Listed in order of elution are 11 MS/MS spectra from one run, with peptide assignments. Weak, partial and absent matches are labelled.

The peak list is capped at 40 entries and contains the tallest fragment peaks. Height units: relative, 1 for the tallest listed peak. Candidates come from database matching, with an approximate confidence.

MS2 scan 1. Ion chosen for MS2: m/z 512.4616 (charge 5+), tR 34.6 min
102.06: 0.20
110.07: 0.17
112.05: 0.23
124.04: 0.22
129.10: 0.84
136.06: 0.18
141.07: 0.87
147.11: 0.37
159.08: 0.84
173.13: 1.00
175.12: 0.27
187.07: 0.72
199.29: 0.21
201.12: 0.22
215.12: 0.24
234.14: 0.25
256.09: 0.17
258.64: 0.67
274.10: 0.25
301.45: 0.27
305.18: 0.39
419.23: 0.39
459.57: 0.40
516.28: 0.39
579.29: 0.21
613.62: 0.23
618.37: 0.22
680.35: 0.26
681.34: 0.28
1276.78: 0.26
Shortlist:
1. GESLGIKHEETPGHRPTTNPNASK selected as M+1, fairly high, 90%
Theoretical neutral mass: 2556.2681 Da
Explained intensity: 70%
Observed mass: 2557.272 Da (M+1 peak)
Order not shown by the fragments: G1-E2, L4-T11, P12-N19
Explained peaks: 147.11 y1, 234.14 y2, 305.18 y3, 419.23 y4, 516.28 y5, 258.64 y5++, 459.57 y13+++, 187.07 b2, 274.10 b3, 681.34 b19+++, 129.10 y1-H2O, 680.35 y13-NH3++, 256.09 b3-H2O, 159.08 a2, 173.13 int(SL-CO), 201.12 int(SL), 102.06 immonium E, 110.07 immonium H

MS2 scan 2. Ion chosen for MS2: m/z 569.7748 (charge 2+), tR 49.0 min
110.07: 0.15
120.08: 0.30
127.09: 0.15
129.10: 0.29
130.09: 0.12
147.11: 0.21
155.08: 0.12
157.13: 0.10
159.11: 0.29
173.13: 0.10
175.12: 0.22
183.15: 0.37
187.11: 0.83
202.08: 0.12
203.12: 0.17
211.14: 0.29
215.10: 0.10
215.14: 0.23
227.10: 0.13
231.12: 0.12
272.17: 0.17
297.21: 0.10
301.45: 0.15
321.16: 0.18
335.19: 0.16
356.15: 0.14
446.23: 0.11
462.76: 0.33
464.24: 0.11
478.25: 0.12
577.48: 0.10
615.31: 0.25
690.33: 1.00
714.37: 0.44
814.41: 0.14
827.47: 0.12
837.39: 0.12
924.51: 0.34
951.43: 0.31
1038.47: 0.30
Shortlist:
1. VSGGFPEETSK selected as M+1, high, 99%
Theoretical neutral mass: 1136.5350 Da
Explained intensity: 49%
Observed mass: 1137.535 Da (M+1 peak)
Order not shown by the fragments: P6-E7, T9-S10
Explained peaks: 147.11 y1, 335.19 y3, 464.24 y4, 690.33 y6, 837.39 y7, 951.43 y9, 1038.47 y10, 187.11 b2, 129.10 y1-H2O, 130.09 y1-NH3, 159.11 a2, 202.08 int(SGG), 227.10 int(PE), 356.15 int(PEE), 120.08 immonium F

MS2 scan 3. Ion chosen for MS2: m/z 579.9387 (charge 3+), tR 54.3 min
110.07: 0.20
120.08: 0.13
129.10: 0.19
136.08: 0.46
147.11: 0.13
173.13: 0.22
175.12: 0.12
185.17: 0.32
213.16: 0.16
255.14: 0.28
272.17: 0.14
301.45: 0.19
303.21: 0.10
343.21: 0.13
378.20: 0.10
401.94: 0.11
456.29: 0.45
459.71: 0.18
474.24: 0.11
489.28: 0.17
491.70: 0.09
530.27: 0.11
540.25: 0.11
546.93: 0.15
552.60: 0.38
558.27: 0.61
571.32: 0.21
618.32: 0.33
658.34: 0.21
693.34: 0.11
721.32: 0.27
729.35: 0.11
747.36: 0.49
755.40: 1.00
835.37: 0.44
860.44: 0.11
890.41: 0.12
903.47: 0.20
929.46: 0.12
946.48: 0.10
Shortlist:
1. RGDAGTYNM[Oxidation]PSDLAPR selected as M+1, high, 99%
Theoretical neutral mass: 1735.7948 Da
Explained intensity: 52%
Observed mass: 1736.794 Da (M+1 peak)
Order not shown by the fragments: R1-T6
Explained peaks: 175.12 y1, 272.17 y2, 343.21 y3, 456.29 y4, 571.32 y5, 658.34 y6, 755.40 y7, 378.20 y7++, 558.27 b6, 721.32 b7, 835.37 b8, 491.70 b9++, 255.14 y2-NH3, 540.25 b6-H2O, 530.27 a6, 136.08 immonium Y

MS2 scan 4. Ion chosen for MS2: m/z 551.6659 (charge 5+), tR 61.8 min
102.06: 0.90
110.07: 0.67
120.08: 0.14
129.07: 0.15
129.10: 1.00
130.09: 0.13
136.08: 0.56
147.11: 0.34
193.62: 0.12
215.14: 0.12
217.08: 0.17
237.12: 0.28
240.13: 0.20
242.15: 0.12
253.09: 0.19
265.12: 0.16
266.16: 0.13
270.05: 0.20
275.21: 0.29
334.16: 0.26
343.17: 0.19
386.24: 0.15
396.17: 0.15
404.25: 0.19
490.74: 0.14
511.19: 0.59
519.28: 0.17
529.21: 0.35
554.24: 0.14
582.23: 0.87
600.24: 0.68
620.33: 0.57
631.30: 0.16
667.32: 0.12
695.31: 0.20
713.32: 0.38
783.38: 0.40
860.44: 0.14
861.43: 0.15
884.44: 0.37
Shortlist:
1. EFHDAIEC[Carbamidomethyl]TGIHKSEITYTDEKK selected as M+3, fairly high, 90%
Theoretical neutral mass: 2750.2858 Da
Explained intensity: 84%
Observed mass: 2753.293 Da (M+3 peak)
Order not shown by the fragments: E1-D4, E7-I16
Explained peaks: 147.11 y1, 275.21 y2, 404.25 y3, 519.28 y4, 620.33 y5, 783.38 y6, 884.44 y7, 529.21 b4, 600.24 b5, 713.32 b6, 129.10 y1-H2O, 130.09 y1-NH3, 386.24 y3-H2O, 193.62 y3-H2O++, 396.17 b3-H2O, 511.19 b4-H2O, 582.23 b5-H2O, 695.31 b6-H2O, 102.06 a1, 215.14 int(IT), 217.08 int(SE), 237.12 int(TY-CO), 253.09 int(HD), 265.12 int(TY), 266.16 int(HK), 110.07 immonium H, 120.08 immonium F, 136.08 immonium Y

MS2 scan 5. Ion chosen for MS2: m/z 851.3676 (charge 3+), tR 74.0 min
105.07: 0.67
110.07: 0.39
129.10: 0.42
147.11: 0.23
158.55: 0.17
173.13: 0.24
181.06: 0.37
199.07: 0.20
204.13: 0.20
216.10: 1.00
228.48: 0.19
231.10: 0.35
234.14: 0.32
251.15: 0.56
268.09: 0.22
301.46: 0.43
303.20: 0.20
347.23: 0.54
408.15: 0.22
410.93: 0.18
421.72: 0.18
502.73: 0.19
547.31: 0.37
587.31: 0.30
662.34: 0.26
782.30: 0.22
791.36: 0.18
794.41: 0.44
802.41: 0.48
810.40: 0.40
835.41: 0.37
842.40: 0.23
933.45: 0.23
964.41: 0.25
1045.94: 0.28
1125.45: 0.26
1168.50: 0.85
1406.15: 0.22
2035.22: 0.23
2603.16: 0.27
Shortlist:
1. SQSGTYGC[Carbamidomethyl]RVEDYDAAEDAELSK selected as M+1, fairly high, 90%
Theoretical neutral mass: 2550.0816 Da
Explained intensity: 37%
Observed mass: 2551.081 Da (M+1 peak)
Order not shown by the fragments: S1-Q2, S3-T5, G7-D14, A15-E17, A19-E20
Explained peaks: 147.11 y1, 234.14 y2, 347.23 y3, 547.31 y5, 662.34 y6, 933.45 y9, 964.41 y17++, 1045.94 y18++, 1168.50 y21++, 216.10 b2, 129.10 y1-H2O, 199.07 b2-NH3

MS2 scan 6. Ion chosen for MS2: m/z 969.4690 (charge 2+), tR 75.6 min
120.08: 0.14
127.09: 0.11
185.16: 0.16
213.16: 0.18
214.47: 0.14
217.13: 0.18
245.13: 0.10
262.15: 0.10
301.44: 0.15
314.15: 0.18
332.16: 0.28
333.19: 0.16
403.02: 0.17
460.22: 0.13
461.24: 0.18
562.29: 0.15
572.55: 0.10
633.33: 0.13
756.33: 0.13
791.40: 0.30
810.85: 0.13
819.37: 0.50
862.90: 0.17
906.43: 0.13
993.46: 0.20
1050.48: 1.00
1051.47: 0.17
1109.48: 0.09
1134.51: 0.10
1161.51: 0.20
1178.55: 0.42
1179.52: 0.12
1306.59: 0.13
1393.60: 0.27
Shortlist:
1. VLSPFSQQGSDSAATQASR selected as M+1, high, 99%
Theoretical neutral mass: 1935.9286 Da
Explained intensity: 74%
Observed mass: 1936.923 Da (M+1 peak)
Order not shown by the fragments: V1-L2, P4-S6, S12-A13, S18-R19
Explained peaks: 262.15 y2, 333.19 y3, 461.24 y4, 562.29 y5, 633.33 y6, 791.40 y8, 906.43 y9, 993.46 y10, 1050.48 y11, 1178.55 y12, 1306.59 y13, 819.37 y16++, 862.90 y17++, 213.16 b2, 245.13 y2-NH3, 1161.51 y12-NH3, 810.85 y16-NH3++, 185.16 a2, 314.15 int(SPF-H2O), 332.16 int(SPF), 460.22 int(PFSQ), 120.08 immonium F

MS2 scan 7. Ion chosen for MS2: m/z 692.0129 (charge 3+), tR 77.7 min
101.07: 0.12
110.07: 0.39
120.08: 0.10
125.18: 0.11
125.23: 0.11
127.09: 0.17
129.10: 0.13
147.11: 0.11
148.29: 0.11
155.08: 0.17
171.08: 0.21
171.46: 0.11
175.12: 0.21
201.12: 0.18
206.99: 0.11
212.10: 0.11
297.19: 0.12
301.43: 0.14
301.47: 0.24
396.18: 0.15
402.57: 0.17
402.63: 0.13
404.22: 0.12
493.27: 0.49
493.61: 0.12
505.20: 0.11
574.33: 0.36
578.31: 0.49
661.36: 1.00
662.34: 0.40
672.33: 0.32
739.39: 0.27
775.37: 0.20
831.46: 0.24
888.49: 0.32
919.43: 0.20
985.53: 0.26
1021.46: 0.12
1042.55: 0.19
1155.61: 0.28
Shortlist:
1. GSP[Oxidation]GPQGPPGAP[Oxidation]GPGGISGITGAR, very low, 30%
2. another sequence or form, medium, 70%
Observed mass: 2073.017 Da
Explained peaks: 175.12 y1, 404.22 y4, 574.33 y6, 661.36 y7, 831.46 y9, 888.49 y10, 985.53 y11, 493.27 y11++, 1042.55 y12, 1155.61 y13, 578.31 y13++, 739.39 y17++, 919.43 b11, 127.09 int(GP-CO), 155.08 int(GP), 171.08 int(P[Oxidation]G), 201.12 int(IS), 212.10 int(GPG), 396.18 int(P[Oxidation]GPQ), 101.07 immonium Q

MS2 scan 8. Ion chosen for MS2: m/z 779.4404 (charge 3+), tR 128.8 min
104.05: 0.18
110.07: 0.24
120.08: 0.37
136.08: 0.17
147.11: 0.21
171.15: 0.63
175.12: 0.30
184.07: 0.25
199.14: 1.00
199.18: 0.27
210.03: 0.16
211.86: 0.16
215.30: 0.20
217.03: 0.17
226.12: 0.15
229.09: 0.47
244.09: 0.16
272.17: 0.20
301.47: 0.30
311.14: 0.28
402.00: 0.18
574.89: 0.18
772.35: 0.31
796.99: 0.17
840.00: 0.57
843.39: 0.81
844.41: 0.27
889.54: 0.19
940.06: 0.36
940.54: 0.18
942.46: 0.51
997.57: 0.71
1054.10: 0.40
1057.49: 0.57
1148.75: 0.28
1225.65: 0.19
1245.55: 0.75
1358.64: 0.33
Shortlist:
1. NNLDTVALLRPDGSAVVVVLNR selected as M+1, fairly high, 90%
Theoretical neutral mass: 2334.3019 Da
Explained intensity: 23%
Observed mass: 2335.299 Da (M+1 peak)
Order not shown by the fragments: A7-N21
Explained peaks: 175.12 y1, 840.00 y16++, 889.54 y17++, 940.06 y18++, 997.57 y19++, 1054.10 y20++, 229.09 b2

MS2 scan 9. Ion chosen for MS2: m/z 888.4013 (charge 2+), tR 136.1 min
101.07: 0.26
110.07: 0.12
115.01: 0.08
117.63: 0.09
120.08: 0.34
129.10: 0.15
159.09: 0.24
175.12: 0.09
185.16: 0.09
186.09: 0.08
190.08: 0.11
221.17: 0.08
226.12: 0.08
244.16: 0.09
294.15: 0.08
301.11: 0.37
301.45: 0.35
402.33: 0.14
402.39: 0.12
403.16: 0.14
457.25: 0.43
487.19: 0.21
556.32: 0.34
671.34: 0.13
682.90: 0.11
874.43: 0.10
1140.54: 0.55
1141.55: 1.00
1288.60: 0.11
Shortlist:
1. DGQWFPAWDDVPQGR selected as M+2, high, 99%
Theoretical neutral mass: 1772.7907 Da
Explained intensity: 68%
Observed mass: 1774.788 Da (M+2 peak)
Order not shown by the fragments: D1-Q3, P6-D9, P12-G14
Explained peaks: 175.12 y1, 457.25 y4, 556.32 y5, 671.34 y6, 1140.54 y10, 301.11 b3, 487.19 b4, 186.09 int(GQ), 226.12 int(PQ), 101.07 immonium Q, 120.08 immonium F, 159.09 immonium W, 1141.55 y10 isotope

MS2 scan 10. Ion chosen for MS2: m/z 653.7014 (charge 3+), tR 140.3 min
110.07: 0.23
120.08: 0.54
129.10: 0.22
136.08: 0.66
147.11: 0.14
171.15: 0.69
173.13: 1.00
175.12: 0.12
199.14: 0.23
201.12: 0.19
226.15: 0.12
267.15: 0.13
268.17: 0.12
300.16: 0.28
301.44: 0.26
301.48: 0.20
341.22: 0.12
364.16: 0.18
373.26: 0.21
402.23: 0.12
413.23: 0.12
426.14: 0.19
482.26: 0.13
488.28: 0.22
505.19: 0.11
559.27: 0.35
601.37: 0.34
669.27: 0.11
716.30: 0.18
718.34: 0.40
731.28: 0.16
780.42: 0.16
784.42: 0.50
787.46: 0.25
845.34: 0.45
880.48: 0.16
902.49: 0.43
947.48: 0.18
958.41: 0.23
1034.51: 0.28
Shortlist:
1. VVSIIADLLSTKPDMVEK selected as M+1, fairly high, 90%
Theoretical neutral mass: 1957.0806 Da
Explained intensity: 27%
Observed mass: 1958.082 Da (M+1 peak)
Order not shown by the fragments: S3-I4, I5-L9, T11-K12, P13-E17
Explained peaks: 147.11 y1, 718.34 y6, 947.48 y8, 1034.51 y9, 780.42 y14++, 880.48 y16++, 199.14 b2, 129.10 y1-H2O, 268.17 b3-H2O, 171.15 a2, 300.16 int(IAD)

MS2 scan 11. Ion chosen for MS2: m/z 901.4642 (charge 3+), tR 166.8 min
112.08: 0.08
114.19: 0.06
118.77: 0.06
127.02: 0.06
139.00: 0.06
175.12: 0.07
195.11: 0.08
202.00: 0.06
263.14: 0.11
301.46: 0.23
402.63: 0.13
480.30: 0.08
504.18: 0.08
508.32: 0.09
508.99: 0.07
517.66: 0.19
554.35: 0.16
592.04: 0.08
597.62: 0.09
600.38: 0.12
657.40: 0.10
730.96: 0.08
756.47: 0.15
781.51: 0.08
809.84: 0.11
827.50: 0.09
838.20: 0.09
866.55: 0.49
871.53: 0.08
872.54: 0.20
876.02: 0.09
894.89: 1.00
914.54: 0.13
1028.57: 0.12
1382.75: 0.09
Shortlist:
1. VYVN[Deamidated]QVC[Carbamidomethyl]EDVLSGPLNSAVQLAGLR, medium, 65%
2. VYVNQ[Deamidated]VC[Carbamidomethyl]EDVLSGPLNSAVQLAGLR, very low, 15%
3. VYVNQVC[Carbamidomethyl]EDVLSGPLNSAVQLAGLR selected as M+1, very low, 5%
Observed mass: 2701.371 Da
Explained peaks (best match): 175.12 y1, 657.40 y6, 756.47 y7, 827.50 y8, 914.54 y9, 1028.57 y10, 263.14 b2

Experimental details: Biological source: Sus scrofa domesticus. The peptides come from proteins digested with trypsin. The fragmentation method was HCD, and the measurements were made on Q Exactive HF.